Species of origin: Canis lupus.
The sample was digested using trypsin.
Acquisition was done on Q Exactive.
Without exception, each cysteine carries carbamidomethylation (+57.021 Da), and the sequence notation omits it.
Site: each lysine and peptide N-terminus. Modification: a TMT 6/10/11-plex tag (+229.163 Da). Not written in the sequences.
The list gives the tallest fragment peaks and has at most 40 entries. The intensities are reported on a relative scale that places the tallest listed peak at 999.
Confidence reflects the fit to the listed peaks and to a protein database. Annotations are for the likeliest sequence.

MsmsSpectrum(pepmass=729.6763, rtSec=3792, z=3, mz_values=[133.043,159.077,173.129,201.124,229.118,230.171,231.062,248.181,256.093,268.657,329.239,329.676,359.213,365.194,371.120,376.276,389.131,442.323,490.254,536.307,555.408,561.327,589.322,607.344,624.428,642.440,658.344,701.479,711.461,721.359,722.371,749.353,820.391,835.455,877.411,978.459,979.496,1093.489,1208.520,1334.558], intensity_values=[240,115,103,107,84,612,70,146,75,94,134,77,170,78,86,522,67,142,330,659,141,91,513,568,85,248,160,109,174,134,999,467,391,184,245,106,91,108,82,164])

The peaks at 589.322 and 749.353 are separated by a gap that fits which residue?
Gap of 160.031 observed, consistent with residue mass 160.031 for cysteine (C) with carbamidomethylation.

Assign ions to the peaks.
133.043 → immonium C(cam)
159.077 → internal-GT
173.129 → internal-SI-CO
201.124 → internal-SI
229.118 → internal-ID
230.171 → cleaved tag
231.062 → internal-DD
268.657 → y2^2+
359.213 → b1
376.276 → y1
389.131 → internal-GTDD
490.254 → b2
536.307 → y2
561.327 → a3
589.322 → b3
607.344 → y3
721.359 → a4
722.371 → y4
749.353 → b4
820.391 → b5
835.455 → y5
877.411 → b6
978.459 → b7
1093.489 → b8
1208.520 → b9
1334.558 → b11-H2O

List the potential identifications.
EMVCAGTDDGSIDACK
Assignment confidence: 99%

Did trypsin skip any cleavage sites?
It has none.

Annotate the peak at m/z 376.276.
Peak at m/z 376.276, assigned y1: the last residue (K), charge 1+.